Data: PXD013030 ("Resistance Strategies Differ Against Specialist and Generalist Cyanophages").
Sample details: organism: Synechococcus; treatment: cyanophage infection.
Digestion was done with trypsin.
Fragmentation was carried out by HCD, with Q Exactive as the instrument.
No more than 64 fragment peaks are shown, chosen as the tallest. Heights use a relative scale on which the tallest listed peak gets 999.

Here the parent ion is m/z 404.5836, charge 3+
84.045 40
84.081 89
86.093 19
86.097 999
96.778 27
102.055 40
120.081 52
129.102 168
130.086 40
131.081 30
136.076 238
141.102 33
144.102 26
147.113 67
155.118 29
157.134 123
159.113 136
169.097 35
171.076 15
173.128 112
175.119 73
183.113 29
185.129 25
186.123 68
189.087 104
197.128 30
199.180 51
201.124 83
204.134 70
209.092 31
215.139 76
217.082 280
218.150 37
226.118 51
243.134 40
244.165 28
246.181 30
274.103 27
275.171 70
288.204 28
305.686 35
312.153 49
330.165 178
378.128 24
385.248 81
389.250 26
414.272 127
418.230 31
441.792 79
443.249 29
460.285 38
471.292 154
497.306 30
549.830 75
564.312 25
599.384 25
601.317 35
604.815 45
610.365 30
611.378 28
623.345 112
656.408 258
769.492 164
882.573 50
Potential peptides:
#1 LSELLGK(cam)PVAK (prob. 0.65)
Neutral mass: 1210.729 Da
Labelled peaks: 147.113 y1, 218.150 y2, 159.113 y3^2, 414.272 y4, 599.384 y5, 656.408 y6, 769.492 y7, 385.248 y7^2, 882.573 y8, 441.792 y8^2, 549.830 y10^2, 201.124 b2, 330.165 b3, 443.249 b4, 129.102 y1-H2O, 130.086 y1-NH3, 497.306 y9-H2O^2, 183.113 b2-H2O, 312.153 b3-H2O, 173.128 a2, 189.087 internal-SE-CO, 197.128 internal-PV, 215.139 internal-EL-CO, 217.082 internal-SE, 243.134 internal-EL, 84.045 immonium E-H2O, 84.081 immonium K-NH3, 86.097 immonium L/I, 102.055 immonium E